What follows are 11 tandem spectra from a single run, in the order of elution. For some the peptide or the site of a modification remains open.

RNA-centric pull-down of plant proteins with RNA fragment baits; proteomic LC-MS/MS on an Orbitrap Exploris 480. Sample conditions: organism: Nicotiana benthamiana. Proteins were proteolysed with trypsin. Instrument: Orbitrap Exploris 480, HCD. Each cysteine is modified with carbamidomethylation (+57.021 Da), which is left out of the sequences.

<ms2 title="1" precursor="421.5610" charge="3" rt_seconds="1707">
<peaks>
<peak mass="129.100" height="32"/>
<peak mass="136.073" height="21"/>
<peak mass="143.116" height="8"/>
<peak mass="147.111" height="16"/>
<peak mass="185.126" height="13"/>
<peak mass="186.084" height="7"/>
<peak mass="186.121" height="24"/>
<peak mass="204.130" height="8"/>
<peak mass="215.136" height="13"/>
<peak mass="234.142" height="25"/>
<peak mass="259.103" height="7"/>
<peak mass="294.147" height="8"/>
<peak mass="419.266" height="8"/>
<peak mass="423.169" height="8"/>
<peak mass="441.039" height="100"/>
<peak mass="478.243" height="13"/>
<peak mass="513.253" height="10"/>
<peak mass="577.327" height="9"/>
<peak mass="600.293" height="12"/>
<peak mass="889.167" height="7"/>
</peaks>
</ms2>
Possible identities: no peptide assigned

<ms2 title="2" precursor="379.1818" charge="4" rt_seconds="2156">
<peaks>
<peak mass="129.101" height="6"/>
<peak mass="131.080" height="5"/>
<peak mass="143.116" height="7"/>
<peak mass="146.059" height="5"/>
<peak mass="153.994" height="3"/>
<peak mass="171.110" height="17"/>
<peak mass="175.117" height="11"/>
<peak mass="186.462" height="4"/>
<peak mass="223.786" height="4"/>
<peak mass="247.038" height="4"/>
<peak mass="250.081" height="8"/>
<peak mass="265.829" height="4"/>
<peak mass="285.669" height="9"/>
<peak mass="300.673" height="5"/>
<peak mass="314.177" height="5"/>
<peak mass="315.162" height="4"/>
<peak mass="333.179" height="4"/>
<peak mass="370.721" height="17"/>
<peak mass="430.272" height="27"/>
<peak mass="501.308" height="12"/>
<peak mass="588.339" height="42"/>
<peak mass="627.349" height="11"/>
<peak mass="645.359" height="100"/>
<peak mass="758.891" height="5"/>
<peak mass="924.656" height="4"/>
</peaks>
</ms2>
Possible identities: no reliable match

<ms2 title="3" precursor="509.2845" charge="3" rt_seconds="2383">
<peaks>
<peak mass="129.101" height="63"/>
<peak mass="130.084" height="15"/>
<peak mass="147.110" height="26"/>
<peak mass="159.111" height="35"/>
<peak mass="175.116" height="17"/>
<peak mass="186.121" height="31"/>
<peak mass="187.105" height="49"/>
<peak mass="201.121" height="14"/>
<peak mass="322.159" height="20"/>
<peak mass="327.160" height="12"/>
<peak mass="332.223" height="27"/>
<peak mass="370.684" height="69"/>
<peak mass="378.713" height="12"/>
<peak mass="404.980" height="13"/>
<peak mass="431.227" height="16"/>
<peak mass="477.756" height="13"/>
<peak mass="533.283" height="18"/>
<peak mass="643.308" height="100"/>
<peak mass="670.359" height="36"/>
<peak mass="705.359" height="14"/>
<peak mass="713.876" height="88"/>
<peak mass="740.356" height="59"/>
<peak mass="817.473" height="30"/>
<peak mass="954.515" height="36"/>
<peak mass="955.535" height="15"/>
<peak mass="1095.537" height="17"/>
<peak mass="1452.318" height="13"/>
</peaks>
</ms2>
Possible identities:
1. VSGTVQHGESLVGKK: good
Error: +3.7 ppm
Assignments: 713.88 y14++ | 129.10 y1-H2O+ | 187.11 b2+ | 954.52 y9+ | 670.36 y13++ | 159.11 a2+ | 186.12 GK internal | 817.47 y8+ | 332.22 y3+ | 147.11 y1+ | 533.28 y10-NH3++ | 1095.54 b11+ | 130.08 y1-NH3+ | 201.12 TV internal | 705.36 y14-NH3++ | 327.16 b4-H2O+

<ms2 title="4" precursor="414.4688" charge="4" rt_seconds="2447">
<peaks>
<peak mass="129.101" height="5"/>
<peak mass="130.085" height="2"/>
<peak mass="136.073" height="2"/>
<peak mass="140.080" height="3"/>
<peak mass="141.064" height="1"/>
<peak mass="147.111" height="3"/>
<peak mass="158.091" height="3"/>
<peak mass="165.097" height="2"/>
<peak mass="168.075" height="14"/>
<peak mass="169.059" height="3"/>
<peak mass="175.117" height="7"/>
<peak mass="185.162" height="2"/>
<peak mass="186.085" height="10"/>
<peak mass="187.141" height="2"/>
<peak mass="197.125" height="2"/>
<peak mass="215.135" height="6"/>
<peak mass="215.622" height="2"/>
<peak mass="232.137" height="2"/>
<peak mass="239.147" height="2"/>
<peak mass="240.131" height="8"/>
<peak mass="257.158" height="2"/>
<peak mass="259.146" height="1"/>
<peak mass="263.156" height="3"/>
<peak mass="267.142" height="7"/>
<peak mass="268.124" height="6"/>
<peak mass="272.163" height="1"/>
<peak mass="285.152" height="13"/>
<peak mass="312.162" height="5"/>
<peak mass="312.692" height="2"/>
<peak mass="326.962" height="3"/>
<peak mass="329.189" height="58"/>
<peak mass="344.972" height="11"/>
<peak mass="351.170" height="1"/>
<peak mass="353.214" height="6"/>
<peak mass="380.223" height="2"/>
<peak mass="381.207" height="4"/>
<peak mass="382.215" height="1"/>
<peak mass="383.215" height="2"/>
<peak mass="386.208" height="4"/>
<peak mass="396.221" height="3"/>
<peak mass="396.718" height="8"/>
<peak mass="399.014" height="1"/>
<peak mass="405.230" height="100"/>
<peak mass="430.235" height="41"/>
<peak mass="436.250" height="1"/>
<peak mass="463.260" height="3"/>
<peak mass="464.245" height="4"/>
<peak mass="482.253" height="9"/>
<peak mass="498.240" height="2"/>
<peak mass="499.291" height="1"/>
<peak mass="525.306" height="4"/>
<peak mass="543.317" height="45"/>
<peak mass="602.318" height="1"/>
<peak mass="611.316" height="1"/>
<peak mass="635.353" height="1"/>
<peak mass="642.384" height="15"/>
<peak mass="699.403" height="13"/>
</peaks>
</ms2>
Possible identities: unknown

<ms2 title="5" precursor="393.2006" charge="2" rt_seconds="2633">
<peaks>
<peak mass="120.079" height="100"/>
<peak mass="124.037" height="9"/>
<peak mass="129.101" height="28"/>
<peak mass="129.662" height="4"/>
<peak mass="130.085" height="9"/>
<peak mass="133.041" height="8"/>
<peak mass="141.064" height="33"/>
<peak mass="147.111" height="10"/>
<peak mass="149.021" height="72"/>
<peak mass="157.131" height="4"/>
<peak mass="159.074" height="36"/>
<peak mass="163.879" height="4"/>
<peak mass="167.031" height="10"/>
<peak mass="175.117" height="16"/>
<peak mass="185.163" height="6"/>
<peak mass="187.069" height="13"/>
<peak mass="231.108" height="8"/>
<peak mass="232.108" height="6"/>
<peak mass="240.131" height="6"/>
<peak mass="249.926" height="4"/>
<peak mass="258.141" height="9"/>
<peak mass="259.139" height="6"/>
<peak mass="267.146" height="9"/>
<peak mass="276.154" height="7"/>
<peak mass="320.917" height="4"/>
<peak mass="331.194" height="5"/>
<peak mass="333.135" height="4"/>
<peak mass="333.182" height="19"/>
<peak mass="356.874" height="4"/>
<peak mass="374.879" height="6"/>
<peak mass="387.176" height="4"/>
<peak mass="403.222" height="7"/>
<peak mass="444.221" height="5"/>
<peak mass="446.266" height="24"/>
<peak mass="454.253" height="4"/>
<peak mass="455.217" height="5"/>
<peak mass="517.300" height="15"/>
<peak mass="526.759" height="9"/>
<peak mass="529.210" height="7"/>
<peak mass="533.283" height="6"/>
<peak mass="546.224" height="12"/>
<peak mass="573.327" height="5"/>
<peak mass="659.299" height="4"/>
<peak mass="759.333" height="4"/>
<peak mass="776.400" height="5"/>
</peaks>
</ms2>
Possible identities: no reliable match

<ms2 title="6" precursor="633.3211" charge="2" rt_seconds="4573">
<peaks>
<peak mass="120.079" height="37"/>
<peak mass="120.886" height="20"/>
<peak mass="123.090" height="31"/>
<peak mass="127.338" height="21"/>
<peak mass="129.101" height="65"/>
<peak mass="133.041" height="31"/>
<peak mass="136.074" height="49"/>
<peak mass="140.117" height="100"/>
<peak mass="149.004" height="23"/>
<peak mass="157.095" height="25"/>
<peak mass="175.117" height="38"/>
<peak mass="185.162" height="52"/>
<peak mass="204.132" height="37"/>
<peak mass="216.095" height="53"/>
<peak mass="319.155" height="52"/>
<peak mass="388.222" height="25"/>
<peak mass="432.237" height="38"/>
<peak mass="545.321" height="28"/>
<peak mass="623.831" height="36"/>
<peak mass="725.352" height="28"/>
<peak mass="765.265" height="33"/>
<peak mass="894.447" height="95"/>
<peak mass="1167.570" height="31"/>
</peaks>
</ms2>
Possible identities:
1. VGSQSDFLIDGK: firm
Error: -1.8 ppm
Assignments: 894.45 y8+ | 129.10 a2+ | 319.16 y3+ | 432.24 y4+ | 120.08 F immonium | 204.13 y2+ | 545.32 y5+ | 157.10 b2+

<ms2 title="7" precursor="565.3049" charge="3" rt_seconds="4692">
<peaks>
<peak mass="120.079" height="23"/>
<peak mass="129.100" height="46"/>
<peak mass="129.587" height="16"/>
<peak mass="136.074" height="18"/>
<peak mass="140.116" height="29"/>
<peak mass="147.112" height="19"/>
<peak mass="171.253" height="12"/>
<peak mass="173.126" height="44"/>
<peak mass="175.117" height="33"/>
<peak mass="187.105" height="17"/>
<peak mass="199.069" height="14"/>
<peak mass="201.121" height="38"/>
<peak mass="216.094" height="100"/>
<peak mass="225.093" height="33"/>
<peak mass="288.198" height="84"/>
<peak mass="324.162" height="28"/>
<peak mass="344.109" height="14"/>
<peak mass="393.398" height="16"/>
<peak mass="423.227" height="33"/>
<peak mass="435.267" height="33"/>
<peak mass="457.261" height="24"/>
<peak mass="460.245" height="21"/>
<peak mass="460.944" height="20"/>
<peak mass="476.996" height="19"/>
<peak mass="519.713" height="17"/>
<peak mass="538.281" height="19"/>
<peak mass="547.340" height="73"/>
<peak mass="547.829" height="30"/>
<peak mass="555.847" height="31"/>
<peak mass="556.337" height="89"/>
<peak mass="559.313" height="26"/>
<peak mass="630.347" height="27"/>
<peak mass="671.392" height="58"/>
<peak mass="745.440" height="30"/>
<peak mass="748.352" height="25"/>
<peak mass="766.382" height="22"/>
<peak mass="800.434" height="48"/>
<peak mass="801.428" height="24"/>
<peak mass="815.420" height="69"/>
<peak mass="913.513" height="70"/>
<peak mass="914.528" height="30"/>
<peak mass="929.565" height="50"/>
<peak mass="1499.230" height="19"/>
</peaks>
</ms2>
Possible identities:
1. SHVVQQSIGQAVGDLR: firm
Error: +1.3 ppm
Assignments: 288.20 y2+ | 815.42 y8+ | 175.12 y1+ | 225.09 b2+ | 423.23 b4+ | 324.16 b3+ | 630.35 y6+ | 559.31 y5+ | 766.38 b7+ | 460.25 y4+

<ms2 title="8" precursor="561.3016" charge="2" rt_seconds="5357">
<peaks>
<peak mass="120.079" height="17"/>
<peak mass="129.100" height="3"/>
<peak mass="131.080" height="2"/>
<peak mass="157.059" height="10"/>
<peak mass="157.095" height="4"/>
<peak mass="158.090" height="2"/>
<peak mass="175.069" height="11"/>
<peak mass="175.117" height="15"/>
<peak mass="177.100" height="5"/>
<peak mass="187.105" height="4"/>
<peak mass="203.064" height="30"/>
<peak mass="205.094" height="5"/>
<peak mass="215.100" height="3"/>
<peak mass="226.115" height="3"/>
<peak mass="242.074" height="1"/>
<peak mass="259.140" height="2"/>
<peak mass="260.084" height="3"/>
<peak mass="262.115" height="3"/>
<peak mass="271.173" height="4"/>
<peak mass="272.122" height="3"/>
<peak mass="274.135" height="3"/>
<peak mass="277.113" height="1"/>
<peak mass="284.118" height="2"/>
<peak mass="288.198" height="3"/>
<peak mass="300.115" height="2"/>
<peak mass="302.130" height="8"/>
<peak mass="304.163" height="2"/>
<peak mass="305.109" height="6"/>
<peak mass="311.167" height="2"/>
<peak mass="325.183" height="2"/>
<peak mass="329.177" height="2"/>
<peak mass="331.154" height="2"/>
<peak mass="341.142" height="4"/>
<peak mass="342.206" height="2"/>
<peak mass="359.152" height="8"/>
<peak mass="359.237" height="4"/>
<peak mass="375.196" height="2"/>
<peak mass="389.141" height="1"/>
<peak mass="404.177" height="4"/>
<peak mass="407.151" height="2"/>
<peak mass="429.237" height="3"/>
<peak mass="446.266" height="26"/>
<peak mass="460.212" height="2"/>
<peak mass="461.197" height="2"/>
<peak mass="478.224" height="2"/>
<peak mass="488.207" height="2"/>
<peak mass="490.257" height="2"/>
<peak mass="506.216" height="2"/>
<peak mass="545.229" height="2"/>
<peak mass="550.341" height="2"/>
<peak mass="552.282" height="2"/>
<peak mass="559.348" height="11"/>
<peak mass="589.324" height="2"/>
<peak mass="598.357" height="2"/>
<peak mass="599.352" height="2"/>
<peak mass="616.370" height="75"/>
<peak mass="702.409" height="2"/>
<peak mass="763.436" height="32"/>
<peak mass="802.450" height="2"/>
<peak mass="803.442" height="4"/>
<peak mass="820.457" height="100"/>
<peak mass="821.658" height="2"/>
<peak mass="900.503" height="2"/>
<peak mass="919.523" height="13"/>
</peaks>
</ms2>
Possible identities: unassigned

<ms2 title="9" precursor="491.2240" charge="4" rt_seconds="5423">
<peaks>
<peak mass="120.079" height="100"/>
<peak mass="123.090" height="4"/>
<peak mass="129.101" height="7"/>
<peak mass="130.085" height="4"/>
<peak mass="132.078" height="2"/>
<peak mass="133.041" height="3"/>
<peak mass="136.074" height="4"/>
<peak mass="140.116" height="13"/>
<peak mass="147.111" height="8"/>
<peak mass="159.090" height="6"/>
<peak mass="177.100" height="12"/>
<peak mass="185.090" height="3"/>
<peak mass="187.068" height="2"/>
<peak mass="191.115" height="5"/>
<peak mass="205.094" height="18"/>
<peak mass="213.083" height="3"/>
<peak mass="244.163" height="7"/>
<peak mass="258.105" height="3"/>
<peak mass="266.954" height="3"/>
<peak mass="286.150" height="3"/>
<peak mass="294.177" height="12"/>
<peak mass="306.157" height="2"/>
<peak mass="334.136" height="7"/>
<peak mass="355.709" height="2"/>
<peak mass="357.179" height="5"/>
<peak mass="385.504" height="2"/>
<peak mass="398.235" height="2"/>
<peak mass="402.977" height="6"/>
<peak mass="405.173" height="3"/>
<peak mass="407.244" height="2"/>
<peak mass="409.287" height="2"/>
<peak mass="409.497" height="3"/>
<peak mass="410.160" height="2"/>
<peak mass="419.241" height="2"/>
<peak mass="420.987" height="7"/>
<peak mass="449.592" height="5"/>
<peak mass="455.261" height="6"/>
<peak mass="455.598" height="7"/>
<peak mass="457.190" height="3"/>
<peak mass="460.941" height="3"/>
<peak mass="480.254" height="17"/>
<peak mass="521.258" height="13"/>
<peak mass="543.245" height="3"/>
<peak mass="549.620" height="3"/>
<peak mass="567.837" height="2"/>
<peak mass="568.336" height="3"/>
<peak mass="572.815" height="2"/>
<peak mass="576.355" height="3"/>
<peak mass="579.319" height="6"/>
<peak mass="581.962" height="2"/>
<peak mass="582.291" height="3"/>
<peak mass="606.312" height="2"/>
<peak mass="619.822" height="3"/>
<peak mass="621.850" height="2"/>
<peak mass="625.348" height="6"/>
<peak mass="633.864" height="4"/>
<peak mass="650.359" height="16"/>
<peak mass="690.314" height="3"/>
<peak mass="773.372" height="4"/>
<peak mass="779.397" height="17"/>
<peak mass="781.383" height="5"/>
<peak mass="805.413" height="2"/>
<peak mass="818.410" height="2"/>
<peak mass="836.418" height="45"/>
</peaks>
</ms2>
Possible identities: none found

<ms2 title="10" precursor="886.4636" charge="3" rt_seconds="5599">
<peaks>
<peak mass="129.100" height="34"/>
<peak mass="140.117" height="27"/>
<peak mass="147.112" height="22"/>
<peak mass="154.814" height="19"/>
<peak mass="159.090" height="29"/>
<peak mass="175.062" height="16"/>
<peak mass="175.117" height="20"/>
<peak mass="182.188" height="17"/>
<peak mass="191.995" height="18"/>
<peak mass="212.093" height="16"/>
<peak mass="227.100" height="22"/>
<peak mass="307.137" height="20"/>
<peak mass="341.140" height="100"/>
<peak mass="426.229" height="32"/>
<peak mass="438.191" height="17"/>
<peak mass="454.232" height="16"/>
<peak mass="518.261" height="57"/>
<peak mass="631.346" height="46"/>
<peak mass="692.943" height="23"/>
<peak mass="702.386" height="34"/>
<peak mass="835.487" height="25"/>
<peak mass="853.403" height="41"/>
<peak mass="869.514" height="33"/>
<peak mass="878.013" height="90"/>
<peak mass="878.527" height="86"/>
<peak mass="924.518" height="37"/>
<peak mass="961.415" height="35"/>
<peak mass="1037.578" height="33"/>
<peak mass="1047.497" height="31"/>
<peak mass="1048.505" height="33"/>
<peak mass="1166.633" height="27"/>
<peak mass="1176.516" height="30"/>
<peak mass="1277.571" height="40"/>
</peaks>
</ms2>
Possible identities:
1. IRPGISNSVIETLTECNAALSQQR: good
Error: +3.3 ppm
Assignments: 518.26 y4+ | 631.35 y5+ | 1277.57 y11+ | 924.52 b9+ | 702.39 y6+ | 1037.58 b10+ | 1048.51 y9+ isotope | 1047.50 y9+ | 1176.52 y10+ | 1166.63 b11+ | 175.12 y1+

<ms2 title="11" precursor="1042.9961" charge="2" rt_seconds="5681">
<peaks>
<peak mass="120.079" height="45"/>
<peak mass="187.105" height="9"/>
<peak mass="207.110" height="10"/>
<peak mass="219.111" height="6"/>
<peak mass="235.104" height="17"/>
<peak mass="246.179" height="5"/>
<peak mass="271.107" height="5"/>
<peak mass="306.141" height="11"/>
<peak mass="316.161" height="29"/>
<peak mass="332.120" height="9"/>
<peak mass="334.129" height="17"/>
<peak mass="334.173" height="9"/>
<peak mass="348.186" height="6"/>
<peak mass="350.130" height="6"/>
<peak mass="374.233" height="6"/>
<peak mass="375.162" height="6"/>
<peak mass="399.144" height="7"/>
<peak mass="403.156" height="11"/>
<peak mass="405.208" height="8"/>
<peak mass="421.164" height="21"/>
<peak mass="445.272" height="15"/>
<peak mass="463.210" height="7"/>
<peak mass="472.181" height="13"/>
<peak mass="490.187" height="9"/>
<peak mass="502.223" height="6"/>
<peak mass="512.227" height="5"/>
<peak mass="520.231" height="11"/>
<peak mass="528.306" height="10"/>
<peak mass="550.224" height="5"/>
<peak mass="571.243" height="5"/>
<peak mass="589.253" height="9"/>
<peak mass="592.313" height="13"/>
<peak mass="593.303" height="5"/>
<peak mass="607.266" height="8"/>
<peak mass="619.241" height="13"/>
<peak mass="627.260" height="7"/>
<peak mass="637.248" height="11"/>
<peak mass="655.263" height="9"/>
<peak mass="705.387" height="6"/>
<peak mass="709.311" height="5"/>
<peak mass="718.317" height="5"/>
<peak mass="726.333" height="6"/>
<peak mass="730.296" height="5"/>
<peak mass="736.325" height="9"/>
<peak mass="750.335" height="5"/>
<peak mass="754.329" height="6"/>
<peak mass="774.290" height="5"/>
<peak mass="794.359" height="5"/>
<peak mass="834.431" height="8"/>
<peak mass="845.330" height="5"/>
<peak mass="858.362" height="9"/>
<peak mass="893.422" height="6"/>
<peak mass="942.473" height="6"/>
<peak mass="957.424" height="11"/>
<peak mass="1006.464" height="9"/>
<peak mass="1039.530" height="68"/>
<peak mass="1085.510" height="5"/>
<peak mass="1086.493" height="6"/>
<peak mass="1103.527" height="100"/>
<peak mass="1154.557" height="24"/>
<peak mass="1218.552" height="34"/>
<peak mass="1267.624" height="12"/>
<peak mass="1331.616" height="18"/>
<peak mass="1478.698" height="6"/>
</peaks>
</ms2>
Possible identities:
1. VSFADSFIDPGDEIM[+15.9949]AQVK: firm
Error: +0.2 ppm
Assignments: 1103.53 y10+ | 1039.53 y10-CH4SO+ | 120.08 F immonium | 1218.55 y11+ | 316.16 b3-H2O+ | 1154.56 y11-CH4SO+ | 421.16 SFAD internal | 1331.62 y12+ | 235.10 SF internal | 445.27 y4+ | 592.31 y5+ | 520.23 b5+ | 306.14 SFA internal | 207.11 SF-CO internal | 528.31 y5-CH4SO+ | 332.12 DSF-H2O internal | 1006.46 y9+ | 334.17 b3+ | 589.25 b6-H2O+ | 736.33 b7-H2O+ | 187.11 b2+ | 405.21 b4+ | 834.43 y7+ | 607.27 b6+ | 399.14 PGDE internal | 463.21 DSFI internal | 374.23 y3+ | 1478.70 y13+ | 502.22 b5-H2O+ | 350.13 DSF internal | 1086.49 y10-NH3+ | 219.11 FA internal | 726.33 a7+ | 754.33 b7+ | 348.19 SFI internal | 705.39 y6+ | 942.47 y9-CH4SO+ | 512.23 PGDEI internal | 246.18 y2+ | 1085.51 y10-H2O+